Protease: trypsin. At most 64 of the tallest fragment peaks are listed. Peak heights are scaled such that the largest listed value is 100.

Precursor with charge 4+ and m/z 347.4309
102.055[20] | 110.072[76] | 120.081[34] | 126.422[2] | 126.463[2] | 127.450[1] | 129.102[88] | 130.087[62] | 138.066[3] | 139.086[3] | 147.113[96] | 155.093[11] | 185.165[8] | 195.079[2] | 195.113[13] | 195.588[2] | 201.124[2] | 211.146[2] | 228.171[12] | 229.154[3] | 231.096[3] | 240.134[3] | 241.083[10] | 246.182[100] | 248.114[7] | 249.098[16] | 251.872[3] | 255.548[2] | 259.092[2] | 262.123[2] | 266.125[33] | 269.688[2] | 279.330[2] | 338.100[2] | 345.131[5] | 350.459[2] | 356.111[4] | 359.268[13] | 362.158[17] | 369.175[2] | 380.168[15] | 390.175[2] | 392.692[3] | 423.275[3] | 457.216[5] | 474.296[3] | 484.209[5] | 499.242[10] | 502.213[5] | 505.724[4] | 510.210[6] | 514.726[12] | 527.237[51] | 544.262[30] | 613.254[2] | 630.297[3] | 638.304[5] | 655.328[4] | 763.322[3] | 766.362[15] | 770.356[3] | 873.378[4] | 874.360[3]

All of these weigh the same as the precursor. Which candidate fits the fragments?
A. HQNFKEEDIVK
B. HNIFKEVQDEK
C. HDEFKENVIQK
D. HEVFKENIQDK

Candidate A: HQNFKEEDIVK. In terms of matched b and y ions, the counts are 11 for A, 1 for B, 1 for C and 1 for D.

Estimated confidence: very strong
Interpreted peaks: 147.113 = y(1), 246.182 = y(2), 359.268 = y(3), 474.296 = y(4), 266.125 = b(2), 380.168 = b(3), 527.237 = b(4), 655.328 = b(5), 392.692 = b(6)²⁺, 457.216 = b(7)²⁺, 514.726 = b(8)²⁺, 129.102 = y(1)-H2O, 130.087 = y(1)-NH3, 228.171 = y(2)-H2O, 229.154 = y(2)-NH3, 248.114 = b(2)-H2O, 249.098 = b(2)-NH3, 362.158 = b(3)-H2O, 510.210 = b(4)-NH3, 638.304 = b(5)-NH3, 766.362 = b(6)-H2O, 505.724 = b(8)-H2O²⁺, 499.242 = a(4), 231.096 = int(EE-CO), 241.083 = int(EE-H2O), 259.092 = int(EE), 390.175 = int(QNF), 502.213 = int(KEED), 102.055 = immonium E, 110.072 = immonium H, 120.081 = immonium F